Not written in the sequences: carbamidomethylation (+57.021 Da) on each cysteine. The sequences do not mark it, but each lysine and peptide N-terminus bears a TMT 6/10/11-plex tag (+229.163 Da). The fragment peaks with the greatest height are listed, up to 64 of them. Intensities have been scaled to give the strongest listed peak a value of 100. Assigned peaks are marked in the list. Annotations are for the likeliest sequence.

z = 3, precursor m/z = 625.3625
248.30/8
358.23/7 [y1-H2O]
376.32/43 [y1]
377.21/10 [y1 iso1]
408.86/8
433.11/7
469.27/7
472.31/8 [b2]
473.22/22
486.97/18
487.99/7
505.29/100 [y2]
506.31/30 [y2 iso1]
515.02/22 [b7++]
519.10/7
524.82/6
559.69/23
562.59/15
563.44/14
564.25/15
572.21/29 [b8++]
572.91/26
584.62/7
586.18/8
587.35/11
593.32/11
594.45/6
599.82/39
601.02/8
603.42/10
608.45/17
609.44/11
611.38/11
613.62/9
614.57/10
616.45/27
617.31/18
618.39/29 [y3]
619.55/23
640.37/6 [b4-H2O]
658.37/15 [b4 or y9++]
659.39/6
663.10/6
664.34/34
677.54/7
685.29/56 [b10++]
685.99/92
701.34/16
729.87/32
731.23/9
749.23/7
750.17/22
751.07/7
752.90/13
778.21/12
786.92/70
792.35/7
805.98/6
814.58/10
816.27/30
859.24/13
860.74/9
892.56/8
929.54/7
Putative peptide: ELSVQNQDLIEK
Estimated confidence: confident
Modifications: only the fixed ones; Chemical formula: C76[13C]8H142N18[15N]2O27; Calculated mass: 1873.0562 Da; Mass error: +5.0 ppm; Bonds covered: 6 of 11; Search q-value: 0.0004; Neutral mass: 1873.066 Da; Stretches of unproven order: E1-L2, S3-Q7

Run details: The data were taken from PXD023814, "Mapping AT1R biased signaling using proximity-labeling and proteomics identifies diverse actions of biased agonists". The material is from Homo sapiens. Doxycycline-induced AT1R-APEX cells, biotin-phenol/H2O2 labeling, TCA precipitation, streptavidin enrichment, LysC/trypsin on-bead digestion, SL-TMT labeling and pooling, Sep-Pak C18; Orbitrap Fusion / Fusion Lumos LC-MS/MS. The sample: material: cells (streptavidin-enriched proximity-labeled proteins); genotype: doxycycline-inducible AT1R-APEX overexpression; extract: biotin-streptavidin enrichment; method: TMT multiplexed labeling, Orbitrap. Digested with trypsin. Fragmentation was carried out by CID. Expect fragment mass errors of up to 0.5 m/z.